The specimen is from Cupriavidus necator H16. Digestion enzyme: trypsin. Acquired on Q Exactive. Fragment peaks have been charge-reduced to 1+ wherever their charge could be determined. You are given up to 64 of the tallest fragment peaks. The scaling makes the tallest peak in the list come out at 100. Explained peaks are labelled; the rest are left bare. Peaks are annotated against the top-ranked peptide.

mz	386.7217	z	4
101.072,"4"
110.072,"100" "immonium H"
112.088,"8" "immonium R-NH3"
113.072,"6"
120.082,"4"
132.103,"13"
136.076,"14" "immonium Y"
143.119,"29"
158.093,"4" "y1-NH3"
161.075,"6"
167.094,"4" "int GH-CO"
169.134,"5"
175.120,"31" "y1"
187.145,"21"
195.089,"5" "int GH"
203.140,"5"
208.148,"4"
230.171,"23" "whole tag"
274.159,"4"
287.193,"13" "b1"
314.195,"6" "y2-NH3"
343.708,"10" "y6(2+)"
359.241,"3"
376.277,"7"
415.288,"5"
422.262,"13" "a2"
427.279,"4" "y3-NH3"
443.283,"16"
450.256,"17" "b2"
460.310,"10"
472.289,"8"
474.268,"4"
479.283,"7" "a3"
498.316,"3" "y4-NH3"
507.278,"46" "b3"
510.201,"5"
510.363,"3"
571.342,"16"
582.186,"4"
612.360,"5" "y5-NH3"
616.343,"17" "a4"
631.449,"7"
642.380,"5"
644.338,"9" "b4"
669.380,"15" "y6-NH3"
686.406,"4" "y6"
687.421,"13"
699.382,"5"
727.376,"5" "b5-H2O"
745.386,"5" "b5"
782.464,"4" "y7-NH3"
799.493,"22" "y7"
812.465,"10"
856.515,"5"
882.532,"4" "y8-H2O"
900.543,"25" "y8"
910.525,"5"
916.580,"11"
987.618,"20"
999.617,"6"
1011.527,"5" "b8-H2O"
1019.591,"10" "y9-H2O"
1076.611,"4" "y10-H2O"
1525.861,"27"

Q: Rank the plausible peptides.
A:
* (+229.16)-GYGHTLGNALRR	0.99

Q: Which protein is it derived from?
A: DNA-directed RNA polymerase subunit alpha (rpoA, Q0K645), residues 31 to 42.

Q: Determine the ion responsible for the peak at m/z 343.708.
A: The peak at m/z 343.708 is y6(2+): the last 6 residues (GNALRR), charge 2+.

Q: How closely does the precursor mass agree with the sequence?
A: Against the calculated m/z of 386.7218, the error is -0.3 ppm.

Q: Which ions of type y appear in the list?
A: y1, y6, y7 and y8.